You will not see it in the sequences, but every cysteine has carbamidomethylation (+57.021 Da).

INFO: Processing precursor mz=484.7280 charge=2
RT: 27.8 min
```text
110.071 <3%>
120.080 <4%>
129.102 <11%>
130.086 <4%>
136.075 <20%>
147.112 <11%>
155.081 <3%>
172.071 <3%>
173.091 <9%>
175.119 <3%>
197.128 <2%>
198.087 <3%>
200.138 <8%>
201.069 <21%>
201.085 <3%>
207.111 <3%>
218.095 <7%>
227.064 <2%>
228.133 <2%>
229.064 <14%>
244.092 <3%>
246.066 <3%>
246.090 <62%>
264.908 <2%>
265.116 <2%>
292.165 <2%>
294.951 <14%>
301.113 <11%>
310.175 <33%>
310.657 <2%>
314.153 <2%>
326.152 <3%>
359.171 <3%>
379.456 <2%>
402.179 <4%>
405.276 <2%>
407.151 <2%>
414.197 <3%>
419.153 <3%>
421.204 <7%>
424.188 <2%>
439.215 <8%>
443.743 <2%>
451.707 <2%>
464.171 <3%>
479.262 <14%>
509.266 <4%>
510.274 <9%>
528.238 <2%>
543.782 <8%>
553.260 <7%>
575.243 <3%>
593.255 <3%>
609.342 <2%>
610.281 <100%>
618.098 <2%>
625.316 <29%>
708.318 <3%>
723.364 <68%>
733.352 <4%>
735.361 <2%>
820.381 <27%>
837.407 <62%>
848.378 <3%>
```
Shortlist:
- MNIGNEYK [high, 99%]
Modified residues: none; Formula: C41H65N11O14S; Calculated mass: 967.4433 Da; Mass error: -1.9 ppm; Explained intensity: 72%; Source protein: Minichromosome maintenance domain-containing protein 2 (MCMDC2, Q4G0Z9); Neutral mass: 967.441 Da; Residues the ladder does not order: none
Identified fragments: 147.112: y1+; 310.175: y2+; 439.215: y3+; 553.260: y4+; 610.281: y5+; 723.364: y6+; 837.407: y7+; 246.090: b2+; 359.171: b3+; 129.102: y1-H2O+; 130.086: y1-NH3+; 292.165: y2-H2O+; 421.204: y3-H2O+; 593.255: y5-NH3+; 820.381: y7-NH3+; 229.064: b2-NH3+; 218.095: a2+; 172.071: int(GN); 200.138: int(NI-CO); 228.133: int(NI); 244.092: int(NE); 301.113: int(GNE); 407.151: int(NEY); 414.197: int(IGNE); 136.075: Y immonium

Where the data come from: The sample was prepared from Homo sapiens. Proteins were subjected to digestion with trypsin. Note that fragmentation was by HCD.